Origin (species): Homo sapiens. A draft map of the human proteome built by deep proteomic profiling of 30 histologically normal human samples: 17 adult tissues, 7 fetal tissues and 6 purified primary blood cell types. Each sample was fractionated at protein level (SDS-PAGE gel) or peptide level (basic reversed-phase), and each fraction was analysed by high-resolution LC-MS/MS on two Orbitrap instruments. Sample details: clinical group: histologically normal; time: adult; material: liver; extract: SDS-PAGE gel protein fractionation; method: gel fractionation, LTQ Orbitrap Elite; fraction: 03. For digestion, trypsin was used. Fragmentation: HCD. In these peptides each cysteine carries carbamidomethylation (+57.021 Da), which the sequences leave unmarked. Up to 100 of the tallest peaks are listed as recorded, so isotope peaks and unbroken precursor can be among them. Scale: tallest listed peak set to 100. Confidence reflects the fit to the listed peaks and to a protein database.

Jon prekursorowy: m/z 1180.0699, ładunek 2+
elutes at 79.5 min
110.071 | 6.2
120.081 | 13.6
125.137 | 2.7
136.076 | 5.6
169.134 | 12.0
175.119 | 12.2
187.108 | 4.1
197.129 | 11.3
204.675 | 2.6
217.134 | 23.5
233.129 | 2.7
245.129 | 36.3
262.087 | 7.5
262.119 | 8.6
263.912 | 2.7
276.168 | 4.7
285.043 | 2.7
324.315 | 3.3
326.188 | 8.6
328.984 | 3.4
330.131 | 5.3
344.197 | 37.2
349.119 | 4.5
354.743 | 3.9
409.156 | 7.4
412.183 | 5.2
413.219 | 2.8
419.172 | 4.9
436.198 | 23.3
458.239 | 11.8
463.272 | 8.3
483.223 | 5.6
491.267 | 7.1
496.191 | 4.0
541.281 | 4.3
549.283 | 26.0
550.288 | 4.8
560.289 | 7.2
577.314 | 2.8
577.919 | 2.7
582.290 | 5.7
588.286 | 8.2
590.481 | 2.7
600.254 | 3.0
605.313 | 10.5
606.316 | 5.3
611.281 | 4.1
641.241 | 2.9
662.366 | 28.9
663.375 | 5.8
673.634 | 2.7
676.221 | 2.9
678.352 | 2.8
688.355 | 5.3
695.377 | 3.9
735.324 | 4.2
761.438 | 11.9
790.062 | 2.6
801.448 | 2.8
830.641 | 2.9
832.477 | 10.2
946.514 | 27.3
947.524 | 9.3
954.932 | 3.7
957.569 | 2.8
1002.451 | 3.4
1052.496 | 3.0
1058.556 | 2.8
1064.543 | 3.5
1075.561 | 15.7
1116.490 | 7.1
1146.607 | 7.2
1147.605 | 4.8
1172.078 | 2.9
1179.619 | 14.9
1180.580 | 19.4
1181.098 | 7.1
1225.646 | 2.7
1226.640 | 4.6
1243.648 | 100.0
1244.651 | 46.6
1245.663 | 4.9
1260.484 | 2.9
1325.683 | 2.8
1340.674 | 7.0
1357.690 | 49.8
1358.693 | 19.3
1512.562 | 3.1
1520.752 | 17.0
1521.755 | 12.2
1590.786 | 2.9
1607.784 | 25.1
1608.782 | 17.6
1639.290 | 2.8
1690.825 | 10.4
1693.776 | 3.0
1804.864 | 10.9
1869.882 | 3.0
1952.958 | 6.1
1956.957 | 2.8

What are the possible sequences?
FPVFNM[+15.9949]SYNPAENAVLLCTR [99%]

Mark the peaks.
1243.648 = y11+ | 1357.690 = y12+ | 1244.651 = y11+ isotope | 344.197 = b3+ | 245.129 = b2+ | 662.366 = y5+ | 946.514 = y8+ | 549.283 = y4+ | 1607.784 = y14+ | 217.134 = a2+ | 436.198 = y3+ | 1358.693 = y12+ isotope | 1608.782 = y14+ isotope | 1520.752 = y13+ | 1075.561 = y9+ | 120.081 = Imm-F | 1521.755 = y13+ isotope | 175.119 = y1+ | 169.134 = int PV-CO | 761.438 = y6+ | 458.239 = int PVFN | 197.129 = int PV | 1804.864 = y16-CH4SO+ | 605.313 = b5+ | 1690.825 = y15-CH4SO+ | 832.477 = y7+ | 947.524 = y8+ isotope | 262.119 = int FN | 326.188 = b3-H2O+ | 463.272 = a4+ | 588.286 = b5-NH3+ | 262.087 = int NM[+15.9949] | 409.156 = int FNM[+15.9949] | 1146.607 = y10+ | 491.267 = b4+ | 1116.490 = b9+ | 1340.674 = y12-NH3+ | 663.375 = y5+ isotope | 582.290 = int PAENAV | 136.076 = Imm-Y | 483.223 = int PAENA | 606.316 = b5+ isotope | 412.183 = int NPAE | 1245.663 = y11+ 2nd isotope | 419.172 = y3-NH3+ | 550.288 = y4+ isotope | 1147.605 = y10+ isotope | 276.168 = y2+ | 349.119 = int NM[+15.9949]S | 735.324 = b6-NH3+ | 496.191 = int FNM[+15.9949]S | 1002.451 = b8+ | 577.314 = a5+ | 1225.646 = y11-H2O+

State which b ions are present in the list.
b2, b3, b4, b5, b8 and b9.

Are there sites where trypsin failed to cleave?
No.

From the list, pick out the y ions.
y1, y2, y3, y4, y5, y6, y7, y8, y9, y10, y11, y12, y13 and y14.